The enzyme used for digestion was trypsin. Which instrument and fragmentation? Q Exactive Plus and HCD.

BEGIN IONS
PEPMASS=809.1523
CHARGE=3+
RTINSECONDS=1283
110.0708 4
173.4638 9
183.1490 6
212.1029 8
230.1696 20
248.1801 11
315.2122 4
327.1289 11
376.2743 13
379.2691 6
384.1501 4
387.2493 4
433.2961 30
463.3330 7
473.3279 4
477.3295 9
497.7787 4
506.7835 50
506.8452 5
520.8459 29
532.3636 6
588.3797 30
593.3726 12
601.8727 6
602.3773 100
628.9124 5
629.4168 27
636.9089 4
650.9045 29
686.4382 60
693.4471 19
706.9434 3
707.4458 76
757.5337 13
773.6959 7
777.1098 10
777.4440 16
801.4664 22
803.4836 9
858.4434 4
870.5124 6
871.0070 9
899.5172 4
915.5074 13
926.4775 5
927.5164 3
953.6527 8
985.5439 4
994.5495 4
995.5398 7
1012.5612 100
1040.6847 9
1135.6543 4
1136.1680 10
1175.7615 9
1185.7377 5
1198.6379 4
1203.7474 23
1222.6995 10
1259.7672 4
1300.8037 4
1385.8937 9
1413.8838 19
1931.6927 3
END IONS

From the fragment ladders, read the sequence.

The precursor ion at m/z 809.1523 carries charge 3+, so its neutral mass is 2424.435 Da.

y series (read from the C-terminus; start 19.018, water plus a proton):
y1 376.2743: +357.2565 = K(+229.16)
y2 433.2961: +57.0218 = G
y3 532.3636: +99.0675 = V
y4 629.4168: +97.0532 = P
y5 686.4382: +57.0214 = G
y6 801.4664: +115.0282 = D
y7 915.5074: +114.0410 = N
y8 1012.5612: +97.0538 = P
y10 1222.6995: +210.1383 = tentatively L/I + P, order unknown
From the last y ion to the intact peptide (MH+): 1202.74 = unidentified residues

With a proton (1.007) as the starting point, the b ladder from the N-terminus reads:
b ion 757.5337: +756.5264 = unidentified residues
b ion 953.6527: +196.1190 = tentatively P + V, order unknown
b ion 1040.6847: +87.0320 = S
b ion 1203.7474: +163.0627 = Y
b ion 1300.8037: +97.0563 = P
b ion 1413.8838: +113.0801 = L/I

Combined: {756.5264}{196.1190}SYPLPNDGPVGK(+229.16). These steps give only the mass of each gap. L is written for L/I.

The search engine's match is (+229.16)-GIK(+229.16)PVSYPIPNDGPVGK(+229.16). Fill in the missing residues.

756.5264 = (+229.16)-GIK(+229.16) (calculated 756.526)
196.1190 = PV (calculated 196.121)
The peptide's calculated mass is 2424.435 Da.

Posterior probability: 0.99
Peak labels: int(PN) at 212.1029, whole tag at 230.1696, y4++ at 315.2122, int(PND) at 327.1289, y1+ at 376.2743, b3++ at 379.2691, int(PNDG) at 384.1501, y2+ at 433.2961, b5++ at 477.3295, y8-H2O++ at 497.7787, y8++ at 506.7835, b6++ at 520.8459, y3+ at 532.3636, b7-H2O++ at 593.3726, b7++ at 602.3773, y4+ at 629.4168, b8++ at 650.9045, y5+ at 686.4382, b9++ at 707.4458, b3+ at 757.5337, y6+ at 801.4664, b12++ at 870.5124, b12++ isotope at 871.0070, y7+ at 915.5074, b5+ at 953.6527, y8-H2O+ at 994.5495, y8-NH3+ at 995.5398, y8+ at 1012.5612, b6+ at 1040.6847, b7-H2O+ at 1185.7377, b7+ at 1203.7474, y10+ at 1222.6995, b8+ at 1300.8037, a9+ at 1385.8937, b9+ at 1413.8838